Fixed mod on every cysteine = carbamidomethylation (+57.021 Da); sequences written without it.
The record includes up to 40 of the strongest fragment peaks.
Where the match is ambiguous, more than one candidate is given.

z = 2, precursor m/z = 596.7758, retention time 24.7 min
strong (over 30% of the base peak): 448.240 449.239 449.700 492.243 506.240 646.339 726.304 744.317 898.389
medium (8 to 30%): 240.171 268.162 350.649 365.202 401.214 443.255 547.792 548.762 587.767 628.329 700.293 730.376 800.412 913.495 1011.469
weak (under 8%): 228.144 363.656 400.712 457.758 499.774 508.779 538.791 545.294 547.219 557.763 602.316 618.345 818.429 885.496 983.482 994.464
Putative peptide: RAHT(+79.97)PTPGIY - secure
Chemical formula: C50H78N15O17P | Explained intensity: 72% | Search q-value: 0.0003 | Source protein: Transformer-2 protein homolog alpha (TRA2A, Q13595) | Position in protein: 199-208 | Species: Homo sapiens | Precursor neutral mass: 1191.537 Da | Peptide ends: one end was not made by the enzyme | Stretches of unproven order: R1-A2, T4-T6, P7-G8
Explained peaks: 449.239 is y4, 228.144 is b2, 365.202 is b3, 744.317 is b6, 898.389 is b8, 449.700 is b8 2+, 1011.469 is b9, 506.240 is b9 2+, 730.376 is y7-H3PO4, 448.240 is b4-H3PO4, 545.294 is b5-H3PO4, 646.339 is b6-H3PO4, 726.304 is b6-H2O, 363.656 is b6-H2O 2+, 800.412 is b8-H3PO4, 400.712 is b8-H3PO4 2+, 913.495 is b9-H3PO4, 983.482 is a9, 547.792 is prec-H3PO4 2+, 587.767 is prec-H2O 2+, 268.162 is internal PGI

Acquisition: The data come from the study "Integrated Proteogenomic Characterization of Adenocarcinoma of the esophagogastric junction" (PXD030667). The sample comes from Homo sapiens. enzyme=trypsin. Measured on autoflex.